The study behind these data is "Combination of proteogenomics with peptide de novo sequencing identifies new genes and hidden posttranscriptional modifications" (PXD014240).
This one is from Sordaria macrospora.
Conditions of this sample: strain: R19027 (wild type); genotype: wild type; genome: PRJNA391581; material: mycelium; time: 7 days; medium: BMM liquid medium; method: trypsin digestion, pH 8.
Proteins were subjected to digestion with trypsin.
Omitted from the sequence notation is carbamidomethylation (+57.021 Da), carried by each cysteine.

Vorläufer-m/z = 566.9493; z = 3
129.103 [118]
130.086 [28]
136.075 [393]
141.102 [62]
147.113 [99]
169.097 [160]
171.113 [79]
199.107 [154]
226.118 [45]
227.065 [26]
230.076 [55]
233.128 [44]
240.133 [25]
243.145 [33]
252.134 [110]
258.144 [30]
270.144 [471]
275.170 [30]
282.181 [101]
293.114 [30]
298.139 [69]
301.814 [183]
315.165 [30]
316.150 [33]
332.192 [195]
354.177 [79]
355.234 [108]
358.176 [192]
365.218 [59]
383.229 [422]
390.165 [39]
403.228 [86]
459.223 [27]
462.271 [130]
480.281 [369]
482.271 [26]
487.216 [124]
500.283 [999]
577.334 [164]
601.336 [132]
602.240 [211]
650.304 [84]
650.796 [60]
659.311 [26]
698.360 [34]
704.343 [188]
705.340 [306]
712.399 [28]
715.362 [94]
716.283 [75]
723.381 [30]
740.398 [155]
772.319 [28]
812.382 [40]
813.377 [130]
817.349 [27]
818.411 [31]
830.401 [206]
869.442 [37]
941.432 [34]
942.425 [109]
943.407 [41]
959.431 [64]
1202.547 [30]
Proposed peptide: TPALPPYEDNTPAGQK
Match probability: 0.99
Modified residues: none
Chemical formula: C75H115N19O26
Theoretical neutral mass: 1697.8261 Da
Share of listed intensity explained: 78%
Protein: Valine--tRNA ligase, mitochondrial (SMACR_05409, A0A8S8ZMW2)
Residues: 104-119
Peak labels:
129.103 [118] y1-H2O
130.086 [28] y1-NH3
136.075 [393] imm(Y)
141.102 [62] internal PA-CO
147.113 [99] y1
169.097 [160] internal PA
171.113 [79] a2
199.107 [154] b2
226.118 [45] internal PAG
227.065 [26] unknown
230.076 [55] internal DN
233.128 [44] unknown
240.133 [25] unknown
243.145 [33] unknown
252.134 [110] b3-H2O
258.144 [30] y2-NH3
270.144 [471] b3
275.170 [30] y2
282.181 [101] internal PAL
293.114 [30] internal YE
298.139 [69] unknown
301.814 [183] unknown
315.165 [30] y3-NH3
316.150 [33] unknown
332.192 [195] y3
354.177 [79] internal PAGQ
355.234 [108] a4
358.176 [192] internal PPY
365.218 [59] b4-H2O
383.229 [422] b4
390.165 [39] internal PYE
403.228 [86] y4
459.223 [27] unknown
462.271 [130] b5-H2O
480.281 [369] b5
482.271 [26] unknown
487.216 [124] internal PPYE
500.283 [999] y5
577.334 [164] b6
601.336 [132] y6
602.240 [211] unknown
650.304 [84] y12-NH3++
650.796 [60] unknown
659.311 [26] unknown
698.360 [34] unknown
704.343 [188] unknown
705.340 [306] unknown
712.399 [28] a7
715.362 [94] unknown
716.283 [75] unknown
723.381 [30] unknown
740.398 [155] b7
772.319 [28] unknown
812.382 [40] y8-H2O
813.377 [130] y8-NH3
817.349 [27] unknown
818.411 [31] unknown
830.401 [206] y8
869.442 [37] b8
941.432 [34] y9-H2O
942.425 [109] y9-NH3
943.407 [41] unknown
959.431 [64] y9
1202.547 [30] unknown